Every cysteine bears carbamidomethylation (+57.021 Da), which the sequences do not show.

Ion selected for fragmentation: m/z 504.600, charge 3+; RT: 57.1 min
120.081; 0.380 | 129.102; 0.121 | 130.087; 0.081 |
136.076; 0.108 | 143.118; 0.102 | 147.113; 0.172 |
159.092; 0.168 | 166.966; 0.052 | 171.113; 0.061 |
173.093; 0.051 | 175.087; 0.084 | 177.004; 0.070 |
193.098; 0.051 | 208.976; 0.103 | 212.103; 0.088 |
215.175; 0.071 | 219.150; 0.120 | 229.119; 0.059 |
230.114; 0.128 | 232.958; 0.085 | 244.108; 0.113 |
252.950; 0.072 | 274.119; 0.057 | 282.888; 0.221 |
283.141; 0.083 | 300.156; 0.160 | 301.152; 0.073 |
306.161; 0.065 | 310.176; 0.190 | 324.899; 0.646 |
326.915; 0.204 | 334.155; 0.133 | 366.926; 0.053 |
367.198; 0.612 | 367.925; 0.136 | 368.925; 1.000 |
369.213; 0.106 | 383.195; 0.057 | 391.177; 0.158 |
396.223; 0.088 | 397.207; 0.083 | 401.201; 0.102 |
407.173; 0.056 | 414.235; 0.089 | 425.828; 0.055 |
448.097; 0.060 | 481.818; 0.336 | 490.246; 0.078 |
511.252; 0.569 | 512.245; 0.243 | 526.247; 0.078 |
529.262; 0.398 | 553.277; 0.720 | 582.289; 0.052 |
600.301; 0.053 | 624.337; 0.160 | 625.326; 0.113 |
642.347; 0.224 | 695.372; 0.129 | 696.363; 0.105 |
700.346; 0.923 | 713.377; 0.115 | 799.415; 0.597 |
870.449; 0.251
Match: QTALDIAVFWGYK 99%
PTMs: none
Theoretical neutral mass: 1510.7820 Da
Intensity explained: 65%
Bond coverage: 11 of 12
Species: Homo sapiens
Order taken from the database: Q1-T2
Explained peaks:
120.081,imm. F
129.102,y1-H2O
130.087,y1-NH3
136.076,imm. Y
143.118,int. AV-CO
147.113,y1
159.092,imm. W
171.113,int. AV
173.093,int. TA
212.103,b2-H2O
229.119,int. LD
230.114,b2
244.108,int. WG
283.141,b3-H2O
300.156,int. ALD
301.152,b3
306.161,int. FW-CO
310.176,y2
334.155,int. FW
367.198,y3
391.177,int. FWG
396.223,b4-H2O
397.207,b4-NH3
401.201,int. TALD
407.173,int. WGY
414.235,b4
490.246,int. VFWG
511.252,b5-H2O
529.262,b5
553.277,y4
624.337,b6-H2O
642.347,b6
695.372,b7-H2O
696.363,b7-NH3
700.346,y5
713.377,b7
799.415,y6
870.449,y7

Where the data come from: This sample is of Homo sapiens origin. The digest was prepared with trypsin. Fragmentation | HCD.